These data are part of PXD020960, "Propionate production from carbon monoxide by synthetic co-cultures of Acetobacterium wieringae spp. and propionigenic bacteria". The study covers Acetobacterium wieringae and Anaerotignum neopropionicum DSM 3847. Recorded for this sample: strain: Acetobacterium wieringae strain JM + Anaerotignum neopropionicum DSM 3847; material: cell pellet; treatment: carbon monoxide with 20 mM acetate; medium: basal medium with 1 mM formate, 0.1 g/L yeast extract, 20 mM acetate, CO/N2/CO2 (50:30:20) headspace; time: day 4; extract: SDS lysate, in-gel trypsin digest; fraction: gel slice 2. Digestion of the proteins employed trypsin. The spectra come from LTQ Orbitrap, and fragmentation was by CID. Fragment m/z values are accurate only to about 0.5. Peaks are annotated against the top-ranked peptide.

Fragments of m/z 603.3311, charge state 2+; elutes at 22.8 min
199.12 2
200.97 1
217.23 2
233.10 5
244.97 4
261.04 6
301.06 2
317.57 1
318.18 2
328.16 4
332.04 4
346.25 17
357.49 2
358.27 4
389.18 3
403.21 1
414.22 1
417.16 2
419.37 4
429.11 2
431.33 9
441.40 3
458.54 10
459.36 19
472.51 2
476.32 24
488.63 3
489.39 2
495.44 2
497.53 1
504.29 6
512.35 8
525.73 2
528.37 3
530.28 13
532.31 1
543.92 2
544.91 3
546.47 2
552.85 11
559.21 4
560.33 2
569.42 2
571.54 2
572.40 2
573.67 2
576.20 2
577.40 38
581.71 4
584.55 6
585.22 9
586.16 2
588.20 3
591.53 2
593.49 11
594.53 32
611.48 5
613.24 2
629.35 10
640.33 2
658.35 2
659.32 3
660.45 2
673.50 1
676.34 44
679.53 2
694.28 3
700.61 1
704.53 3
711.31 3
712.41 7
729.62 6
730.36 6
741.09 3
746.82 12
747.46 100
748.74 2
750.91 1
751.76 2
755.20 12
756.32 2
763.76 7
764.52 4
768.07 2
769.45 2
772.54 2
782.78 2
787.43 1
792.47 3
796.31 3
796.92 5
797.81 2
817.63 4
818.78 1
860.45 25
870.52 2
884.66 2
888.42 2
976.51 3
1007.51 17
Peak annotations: {"476.32": "y5+", "577.40": "y6+", "676.34": "y7+", "747.46": "y8+", "860.45": "y9+", "1007.51": "y10+", "504.29": "y10++", "552.85": "y11++", "199.12": "b2+", "346.25": "b3+", "459.36": "b4+", "530.28": "b5+", "629.35": "b6+", "888.42": "b9+", "559.21": "y6-H2O+", "658.35": "y7-H2O+", "659.32": "y7-NH3+", "328.16": "b3-H2O+", "512.35": "b5-H2O+", "712.41": "b7-H2O+", "769.45": "b8-H2O+", "870.52": "b9-H2O+", "594.53": "prec-H2O++", "560.33": "y6-H2O+ isotope", "660.45": "y7-NH3+ isotope"}
ID: TPFIAVTGTNGK
P(correct): 99%
Formula: C54H88N14O17
Calculated monoisotopic mass: 1204.6452 Da
Explained intensity: 61%
Bonds covered: 8 of 11
Protein: UDP-N-acetylmuramoylalanine--D-glutamate ligase (murD_2, A0A1F2PHG4)
Residues: 110-121
Organism: Acetobacterium wieringae